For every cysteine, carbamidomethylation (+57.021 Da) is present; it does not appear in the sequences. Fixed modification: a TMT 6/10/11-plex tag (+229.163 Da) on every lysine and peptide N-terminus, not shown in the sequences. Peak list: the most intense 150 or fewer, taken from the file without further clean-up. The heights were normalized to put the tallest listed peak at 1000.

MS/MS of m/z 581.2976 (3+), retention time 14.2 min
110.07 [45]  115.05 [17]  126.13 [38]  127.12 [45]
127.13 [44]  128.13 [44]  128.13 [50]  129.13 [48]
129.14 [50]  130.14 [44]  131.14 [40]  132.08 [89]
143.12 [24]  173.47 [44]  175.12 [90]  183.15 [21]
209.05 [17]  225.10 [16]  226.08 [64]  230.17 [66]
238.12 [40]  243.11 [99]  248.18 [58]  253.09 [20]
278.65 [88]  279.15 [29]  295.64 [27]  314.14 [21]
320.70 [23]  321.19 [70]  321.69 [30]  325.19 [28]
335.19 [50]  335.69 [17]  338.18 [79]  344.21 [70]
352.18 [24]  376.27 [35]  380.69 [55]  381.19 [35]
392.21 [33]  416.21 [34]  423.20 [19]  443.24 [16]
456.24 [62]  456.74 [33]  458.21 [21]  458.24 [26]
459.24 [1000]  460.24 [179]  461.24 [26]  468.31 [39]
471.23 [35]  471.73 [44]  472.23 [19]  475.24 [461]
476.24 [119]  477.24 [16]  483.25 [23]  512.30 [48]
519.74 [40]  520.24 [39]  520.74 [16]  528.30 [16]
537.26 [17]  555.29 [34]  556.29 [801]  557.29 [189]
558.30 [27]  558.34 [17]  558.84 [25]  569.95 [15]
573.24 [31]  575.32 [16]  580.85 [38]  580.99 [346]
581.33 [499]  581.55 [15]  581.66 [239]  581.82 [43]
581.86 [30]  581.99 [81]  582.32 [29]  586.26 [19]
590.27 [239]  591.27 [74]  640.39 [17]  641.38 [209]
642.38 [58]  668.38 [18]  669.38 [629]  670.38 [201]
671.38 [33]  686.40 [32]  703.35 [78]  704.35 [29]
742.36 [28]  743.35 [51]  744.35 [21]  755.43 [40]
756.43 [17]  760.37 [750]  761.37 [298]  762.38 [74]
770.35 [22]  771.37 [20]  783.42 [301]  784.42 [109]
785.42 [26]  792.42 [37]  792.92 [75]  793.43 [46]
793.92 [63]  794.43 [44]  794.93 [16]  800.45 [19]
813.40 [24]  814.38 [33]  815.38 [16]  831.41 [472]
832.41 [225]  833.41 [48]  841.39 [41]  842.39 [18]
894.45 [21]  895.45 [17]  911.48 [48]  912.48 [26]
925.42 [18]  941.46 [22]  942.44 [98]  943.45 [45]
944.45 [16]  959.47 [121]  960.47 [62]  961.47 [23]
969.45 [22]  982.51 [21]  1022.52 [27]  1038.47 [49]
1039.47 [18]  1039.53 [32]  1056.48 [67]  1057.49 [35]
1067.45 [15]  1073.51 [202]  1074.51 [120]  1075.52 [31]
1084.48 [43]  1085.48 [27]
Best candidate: NDPINQAGIDHYR (prob. 99%)
Monoisotopic mass: 1740.8746 Da; Error: -2.1 ppm; Matched intensity: 74%; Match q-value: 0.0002; Neutral mass: 1740.871 Da
Fragment annotation:
Imm-H	110.07
tag reporter	126.13
tag reporter	127.12
tag reporter	127.13
tag reporter	128.13
tag reporter	128.13
tag reporter	129.13
tag reporter	129.14
tag reporter	130.14
tag reporter	131.14
y1	175.12
int(DH-CO)	225.10
cleaved tag	230.17
y3++	238.12
int(NQ)	243.11
int(DH)	253.09
y4++	295.64
int(NQA)	314.14
int(PIN)	325.19
y2	338.18
b1	344.21
y5++	352.18
y6++	380.69
y6++ 13C	381.19
y7++	416.21
int(GIDH)	423.20
y3-NH3	458.21
b2	459.24
b2 13C	460.24
b2 13C2	461.24
y8-H2O++	471.23
y8-NH3++	471.73
y8-NH3++ 13C	472.23
y3	475.24
y3 13C	476.24
y3 13C2	477.24
a3	528.30
y9++	537.26
b3	556.29
b3 13C	557.29
b3 13C2	558.30
y4-NH3	573.24
y4	590.27
y4 13C	591.27
a4	641.38
a4 13C	642.38
b4	669.38
b4 13C	670.38
b4 13C2	671.38
y5	703.35
y5 13C	704.35
y6-H2O	742.36
y6-NH3	743.35
y6-NH3 13C	744.35
a5	755.43
a5 13C	756.43
y6	760.37
y6 13C	761.37
y6 13C2	762.38
b5	783.42
b5 13C	784.42
b5 13C2	785.42
y7-H2O	813.40
y7-NH3	814.38
y7-NH3 13C	815.38
y7	831.41
y7 13C	832.41
y7 13C2	833.41
b6-NH3	894.45
b6-NH3 13C	895.45
b6	911.48
b6 13C	912.48
y8-H2O	941.46
y8-NH3	942.44
y8-NH3 13C	943.45
y8-NH3 13C2	944.45
y8	959.47
y8 13C	960.47
y8 13C2	961.47
b7	982.51
b8	1039.53
y9-NH3	1056.48
y9-NH3 13C	1057.49
y9	1073.51
y9 13C	1074.51
y9 13C2	1075.52

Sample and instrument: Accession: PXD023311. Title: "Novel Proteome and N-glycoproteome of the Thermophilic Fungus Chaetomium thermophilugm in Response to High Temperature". The sample comes from Thermochaetoides thermophila. Experimental condition: strain: CGMCC 3.17990; material: mycelium; medium: CCM medium; time: 3 days growth; temperature: 30, 50 and 55 °C mixed in one TMT set; fraction: 10. Proteins were cut into peptides with trypsin. Acquisition details: instrument Q Exactive Plus, fragmentation HCD.